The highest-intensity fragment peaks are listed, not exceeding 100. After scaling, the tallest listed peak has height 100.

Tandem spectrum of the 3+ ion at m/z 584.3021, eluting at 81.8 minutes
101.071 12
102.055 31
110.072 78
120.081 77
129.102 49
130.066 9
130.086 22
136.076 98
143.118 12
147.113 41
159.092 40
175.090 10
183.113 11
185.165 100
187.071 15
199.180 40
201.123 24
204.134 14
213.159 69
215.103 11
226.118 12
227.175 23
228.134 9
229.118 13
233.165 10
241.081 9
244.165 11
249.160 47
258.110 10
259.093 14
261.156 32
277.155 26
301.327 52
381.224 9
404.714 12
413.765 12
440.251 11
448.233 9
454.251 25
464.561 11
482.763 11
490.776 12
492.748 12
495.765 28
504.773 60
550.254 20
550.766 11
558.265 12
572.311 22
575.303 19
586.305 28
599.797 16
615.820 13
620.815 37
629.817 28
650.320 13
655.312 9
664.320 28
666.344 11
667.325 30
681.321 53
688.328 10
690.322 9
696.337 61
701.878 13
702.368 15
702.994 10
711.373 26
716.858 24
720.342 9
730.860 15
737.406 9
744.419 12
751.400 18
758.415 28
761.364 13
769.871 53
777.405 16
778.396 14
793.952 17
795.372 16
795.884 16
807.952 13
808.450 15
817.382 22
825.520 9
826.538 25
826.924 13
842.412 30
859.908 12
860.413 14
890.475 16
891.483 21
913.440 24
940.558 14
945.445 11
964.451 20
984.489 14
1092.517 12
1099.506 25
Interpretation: VLFPGRDYIDQWNK [90%]
Mods: none; Calculated monoisotopic mass: 1749.8839 Da; Precursor error: +0.4 ppm; Bond coverage: 5 of 13; Species: Mus musculus; Neutral mass: 1749.884 Da; Stretches of unproven order: V1-L2, P4-I9, D10-W12
Ions assigned: 185.165 is a2, 136.076 is immonium Y, 120.081 is immonium F, 213.159 is b2, 696.337 is y11++, 769.871 is y12++, 129.102 is y1-H2O, 147.113 is y1, 159.092 is immonium W, 261.156 is y2, 130.086 is y1-NH3, 761.364 is y12-NH3++, 558.265 is y4-NH3, 101.071 is immonium Q, 464.561 is y11+++, 690.322 is y5

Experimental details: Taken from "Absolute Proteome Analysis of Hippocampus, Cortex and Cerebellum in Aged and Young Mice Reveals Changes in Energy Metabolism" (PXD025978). The sample analysed here came from Mus musculus. Cleaved with trypsin. The fragmentation method was HCD, and the measurements were made on Q Exactive HF.